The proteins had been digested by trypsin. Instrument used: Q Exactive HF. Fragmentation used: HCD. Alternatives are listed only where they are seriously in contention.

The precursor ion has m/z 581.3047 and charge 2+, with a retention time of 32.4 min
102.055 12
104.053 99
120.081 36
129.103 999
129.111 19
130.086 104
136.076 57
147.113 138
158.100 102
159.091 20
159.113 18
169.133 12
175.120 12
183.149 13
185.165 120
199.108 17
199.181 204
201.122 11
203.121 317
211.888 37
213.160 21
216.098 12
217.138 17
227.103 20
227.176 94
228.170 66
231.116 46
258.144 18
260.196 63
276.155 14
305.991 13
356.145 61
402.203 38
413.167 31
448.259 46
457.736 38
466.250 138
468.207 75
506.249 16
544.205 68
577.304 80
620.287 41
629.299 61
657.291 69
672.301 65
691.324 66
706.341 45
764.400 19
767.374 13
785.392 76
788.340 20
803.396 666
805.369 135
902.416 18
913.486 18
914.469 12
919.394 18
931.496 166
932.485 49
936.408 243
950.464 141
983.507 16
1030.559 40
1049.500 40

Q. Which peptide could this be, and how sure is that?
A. MVKPEEGMLK [99%]

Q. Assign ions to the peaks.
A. 102.055: imm. E; 104.053: imm. M; 129.103: y1-H2O; 130.086: y1-NH3; 147.113: y1; 199.108: internal-PE-CO; 203.121: a2; 227.103: internal-PE; 228.170: internal-VK; 231.116: b2; 260.196: y2; 356.145: internal-PEE; 402.203: y7++; 413.167: internal-PEEG; 448.259: y4; 457.736: y8-NH3++; 466.250: y8++; 544.205: internal-PEEGM; 577.304: y5; 657.291: internal-PEEGML; 706.341: y6; 785.392: y7-H2O; 803.396: y7; 902.416: b8; 913.486: y8-H2O; 914.469: y8-NH3; 931.496: y8; 1030.559: y9
Probably co-isolated: LLMNANTEEK [z=2] - 227.176: b2; 276.155: y2; 506.249: y4; 620.287: y5; 691.324: y6; 805.369: y7; 936.408: y8; 1049.500: y9